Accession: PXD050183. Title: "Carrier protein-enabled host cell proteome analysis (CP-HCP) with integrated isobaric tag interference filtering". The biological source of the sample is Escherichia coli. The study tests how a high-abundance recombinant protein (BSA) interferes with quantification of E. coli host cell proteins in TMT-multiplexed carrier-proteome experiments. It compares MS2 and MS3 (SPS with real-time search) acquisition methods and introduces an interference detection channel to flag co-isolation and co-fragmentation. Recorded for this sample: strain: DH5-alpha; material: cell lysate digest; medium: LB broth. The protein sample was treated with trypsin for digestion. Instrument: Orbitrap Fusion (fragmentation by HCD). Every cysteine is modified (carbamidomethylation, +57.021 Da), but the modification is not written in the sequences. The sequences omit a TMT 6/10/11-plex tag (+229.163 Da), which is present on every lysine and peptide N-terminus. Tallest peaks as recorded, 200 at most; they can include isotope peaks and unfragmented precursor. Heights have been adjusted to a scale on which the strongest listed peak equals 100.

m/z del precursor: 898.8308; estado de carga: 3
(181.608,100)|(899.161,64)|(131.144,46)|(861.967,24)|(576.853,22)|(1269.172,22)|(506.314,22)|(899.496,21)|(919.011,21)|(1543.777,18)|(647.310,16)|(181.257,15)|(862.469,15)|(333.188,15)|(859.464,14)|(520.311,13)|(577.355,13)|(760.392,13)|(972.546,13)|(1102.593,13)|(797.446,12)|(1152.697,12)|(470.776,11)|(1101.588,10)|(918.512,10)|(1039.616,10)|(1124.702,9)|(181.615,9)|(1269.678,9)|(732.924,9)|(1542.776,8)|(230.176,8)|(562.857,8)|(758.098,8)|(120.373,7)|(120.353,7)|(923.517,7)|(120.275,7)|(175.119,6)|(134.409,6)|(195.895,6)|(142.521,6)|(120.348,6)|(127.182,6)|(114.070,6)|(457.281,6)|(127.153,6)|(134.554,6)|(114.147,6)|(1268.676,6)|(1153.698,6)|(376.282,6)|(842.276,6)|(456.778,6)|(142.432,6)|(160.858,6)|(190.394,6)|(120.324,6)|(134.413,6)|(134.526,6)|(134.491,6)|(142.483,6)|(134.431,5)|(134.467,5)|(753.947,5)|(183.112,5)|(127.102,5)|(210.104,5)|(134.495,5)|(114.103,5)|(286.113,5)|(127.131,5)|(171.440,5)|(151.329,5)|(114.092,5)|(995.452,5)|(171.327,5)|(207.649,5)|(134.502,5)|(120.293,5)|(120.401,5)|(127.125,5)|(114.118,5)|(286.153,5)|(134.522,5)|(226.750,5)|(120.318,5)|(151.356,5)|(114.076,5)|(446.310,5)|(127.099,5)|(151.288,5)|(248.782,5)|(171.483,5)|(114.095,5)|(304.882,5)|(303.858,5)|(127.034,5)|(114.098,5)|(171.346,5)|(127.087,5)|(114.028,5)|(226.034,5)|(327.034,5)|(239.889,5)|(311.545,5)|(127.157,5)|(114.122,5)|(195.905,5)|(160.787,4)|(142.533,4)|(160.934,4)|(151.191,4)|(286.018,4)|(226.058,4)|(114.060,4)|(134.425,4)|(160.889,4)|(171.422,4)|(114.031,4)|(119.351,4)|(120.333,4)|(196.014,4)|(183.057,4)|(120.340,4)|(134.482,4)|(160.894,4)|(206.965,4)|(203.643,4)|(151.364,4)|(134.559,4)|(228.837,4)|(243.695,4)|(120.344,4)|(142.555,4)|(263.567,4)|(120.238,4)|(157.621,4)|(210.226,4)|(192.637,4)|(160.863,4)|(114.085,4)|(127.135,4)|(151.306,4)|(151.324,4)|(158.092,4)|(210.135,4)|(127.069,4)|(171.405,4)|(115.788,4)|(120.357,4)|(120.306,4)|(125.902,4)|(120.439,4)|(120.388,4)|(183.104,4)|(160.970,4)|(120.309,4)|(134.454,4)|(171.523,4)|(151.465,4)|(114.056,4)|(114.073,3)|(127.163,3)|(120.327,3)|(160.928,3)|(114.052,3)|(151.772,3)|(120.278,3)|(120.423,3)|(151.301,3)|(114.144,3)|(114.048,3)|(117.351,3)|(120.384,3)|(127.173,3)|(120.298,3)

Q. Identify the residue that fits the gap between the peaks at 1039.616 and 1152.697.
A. The match is leucine or isoleucine (L/I): gap 113.081, residue mass 113.084.

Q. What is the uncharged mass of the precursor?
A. 2693.471 Da; that is (m/z − 1.00728) times 3.

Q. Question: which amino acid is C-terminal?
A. Arginine, symbol R.

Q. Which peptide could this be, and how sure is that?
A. EGTRPAVVIPTNEELVIAQDASR
Probability correct: 99%

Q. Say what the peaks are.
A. 175.119 = y1; 333.188 = y3; 647.310 = y6; 760.392 = y7; 859.464 = y8; 972.546 = y9; 1101.588 = y10; 1542.776 = y14; 470.776 = b7++; 1039.616 = b8; 520.311 = b8++; 1152.697 = b9; 576.853 = b9++; 732.924 = b12++; 797.446 = b13++; 861.967 = b14++; 918.512 = b15++; 158.092 = y1-NH3; 923.517 = b7-NH3; 1124.702 = a9; 127.125 = tag reporter; 127.131 = tag reporter; 127.135 = tag reporter; 131.144 = tag reporter; 577.355 = b9++ 13C; 862.469 = b14++ 13C; 919.011 = b15++ 13C; 1102.593 = y10 13C; 1153.698 = b9 13C